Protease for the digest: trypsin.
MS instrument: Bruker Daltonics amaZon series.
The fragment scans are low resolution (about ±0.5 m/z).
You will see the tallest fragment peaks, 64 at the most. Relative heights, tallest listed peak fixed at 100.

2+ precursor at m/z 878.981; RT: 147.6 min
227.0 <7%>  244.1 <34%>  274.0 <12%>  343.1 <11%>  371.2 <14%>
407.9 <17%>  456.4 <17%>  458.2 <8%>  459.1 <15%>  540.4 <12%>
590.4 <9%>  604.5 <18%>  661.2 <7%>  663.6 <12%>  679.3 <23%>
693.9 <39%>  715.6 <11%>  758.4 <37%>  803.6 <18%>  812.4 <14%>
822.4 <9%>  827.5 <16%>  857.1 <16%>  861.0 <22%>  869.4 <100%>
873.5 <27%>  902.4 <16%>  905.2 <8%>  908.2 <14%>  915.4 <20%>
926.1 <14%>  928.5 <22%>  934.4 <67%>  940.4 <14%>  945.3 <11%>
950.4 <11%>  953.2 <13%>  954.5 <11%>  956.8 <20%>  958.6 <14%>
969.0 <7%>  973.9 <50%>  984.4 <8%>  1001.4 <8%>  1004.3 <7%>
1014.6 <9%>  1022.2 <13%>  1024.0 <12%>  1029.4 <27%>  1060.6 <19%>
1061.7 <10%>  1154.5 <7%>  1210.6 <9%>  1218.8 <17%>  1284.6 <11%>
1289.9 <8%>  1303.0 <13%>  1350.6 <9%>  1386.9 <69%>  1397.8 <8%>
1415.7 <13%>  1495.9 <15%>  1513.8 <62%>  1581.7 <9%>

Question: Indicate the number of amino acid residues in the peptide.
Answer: Peptide length = 18 residues.

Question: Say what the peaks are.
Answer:
  244.1 y2
  456.4 y4
  803.6 y7
  973.9 y9
  1060.6 y10
  1218.8 y12
  1289.9 y13
  1386.9 y14
  693.9 y14^2
  758.4 y16^2
  371.2 b4
  954.5 b11
  1154.5 b13
  1513.8 b16
  227.0 y2-NH3
  679.3 b8-H2O
  1397.8 b15-NH3
  1495.9 b16-H2O
  343.1 y3 or a4
  1061.7 y10 13C

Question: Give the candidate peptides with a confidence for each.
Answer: {"IEGAPAGTSGISLFLVPK": "confident, 99%"}

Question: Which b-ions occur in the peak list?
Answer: b4, b11, b13 and b16.

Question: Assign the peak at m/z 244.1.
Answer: What appears at m/z 244.1 is y2, namely the last 2 residues (PK), charge 1+.